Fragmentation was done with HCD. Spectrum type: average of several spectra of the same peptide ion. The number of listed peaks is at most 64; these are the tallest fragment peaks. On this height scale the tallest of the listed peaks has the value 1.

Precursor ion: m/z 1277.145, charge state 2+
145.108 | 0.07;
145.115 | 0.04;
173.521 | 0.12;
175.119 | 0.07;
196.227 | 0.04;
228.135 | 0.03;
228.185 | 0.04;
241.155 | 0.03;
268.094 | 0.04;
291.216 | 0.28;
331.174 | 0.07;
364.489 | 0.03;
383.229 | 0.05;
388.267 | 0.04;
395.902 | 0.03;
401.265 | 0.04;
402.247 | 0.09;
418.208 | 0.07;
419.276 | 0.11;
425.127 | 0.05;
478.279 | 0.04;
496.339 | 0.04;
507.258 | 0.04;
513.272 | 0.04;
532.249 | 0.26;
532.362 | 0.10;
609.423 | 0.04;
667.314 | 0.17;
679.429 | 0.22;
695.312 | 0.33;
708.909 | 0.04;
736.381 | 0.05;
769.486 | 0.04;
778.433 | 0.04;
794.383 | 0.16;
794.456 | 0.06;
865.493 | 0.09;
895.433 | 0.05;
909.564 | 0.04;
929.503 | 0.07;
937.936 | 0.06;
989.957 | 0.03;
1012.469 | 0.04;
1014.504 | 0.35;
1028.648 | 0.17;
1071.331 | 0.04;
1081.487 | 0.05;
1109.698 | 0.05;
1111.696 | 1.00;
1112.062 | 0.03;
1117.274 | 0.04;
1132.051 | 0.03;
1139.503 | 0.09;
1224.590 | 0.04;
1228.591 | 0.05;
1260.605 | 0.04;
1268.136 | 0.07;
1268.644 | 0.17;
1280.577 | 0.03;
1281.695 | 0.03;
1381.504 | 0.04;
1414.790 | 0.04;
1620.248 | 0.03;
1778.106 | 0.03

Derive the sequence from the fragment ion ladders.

With m/z 1277.145 and charge 2+, the precursor has a neutral mass of 2552.275 Da.

y series read C-terminus first; origin at water plus a proton (19.018):
y1 291.216: +272.198 = K(+144.10)
y2 419.276: +128.060 = Q
y3 532.362: +113.086 = L/I
y4 679.429: +147.067 = F
y5 794.456: +115.027 = D
y6 865.493: +71.037 = A
y ion 1414.790: +549.297 = a gap of unknown composition
From the last y ion to the whole peptide (MH+): 1138.49 = a gap of unknown composition

From the N-terminus, the b series, with one proton (1.007) as its origin:
b ion 331.174: +330.167 = maybe W, or A + D, or E + G, after taking off the terminal +144.10; order not shown
b ion 418.208: +87.034 = S
b ion 532.249: +114.041 = N
b ion 695.312: +163.063 = Y
b ion 794.383: +99.071 = V
b ion 895.433: +101.050 = T
b ion 1139.503: +244.070 = maybe D + E, or M(+15.99) + P; order not shown

Reading, N- to C-terminus: [330.167 Da]SNYVT[244.070 Da][549.297 Da]ADFLQK(+144.10) (unresolved stretches are given as masses). L = Leu or Ile.

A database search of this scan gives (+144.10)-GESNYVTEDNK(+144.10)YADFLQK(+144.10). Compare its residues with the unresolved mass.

330.167: (+144.10)-GE, 330.166 by calculation
244.070: ED, 244.070 by calculation
549.297: NK(+144.10)Y, 549.303 by calculation
Its calculated mass is 2552.276 Da, and the precursor gives 2552.275.

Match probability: 0.99
Peak assignments: b5 695.312, y1 291.216, b4 532.249, y4 679.429, a5 667.314, parent-NH3²⁺ 1268.644, b6 794.383, y2 419.276, y3 532.362, b9 1139.503, y6 865.493, y2-NH3 402.247, parent-H2O²⁺ 1268.136, tag ion 145.108, b3 418.208, b2 331.174, b14²⁺ 937.936, y5 794.456, b7 895.433, y2-H2O 401.265, y9 1414.790, b17²⁺ 1132.051, y16²⁺ 1112.062